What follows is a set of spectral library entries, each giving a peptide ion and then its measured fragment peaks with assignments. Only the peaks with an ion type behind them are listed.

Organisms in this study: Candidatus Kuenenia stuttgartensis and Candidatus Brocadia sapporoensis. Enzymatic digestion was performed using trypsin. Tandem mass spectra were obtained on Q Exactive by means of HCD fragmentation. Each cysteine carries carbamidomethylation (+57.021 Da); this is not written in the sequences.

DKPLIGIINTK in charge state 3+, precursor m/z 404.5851
84.082 263 K-17 immonium
86.097 999 L/I immonium
87.056 20 N immonium
88.040 31 a1
129.103 266 y1-18
130.087 75 y1-17
147.113 111 y1
226.120 29 b2-18
244.131 19 b2
248.162 55 y2
344.195 21 y3-18
345.178 27 y3-17
362.206 67 y3
426.271 26 a4
437.242 43 b4-17
454.268 60 b4
475.292 84 y4
588.372 17 y5
645.397 54 y6
Confidence: 99%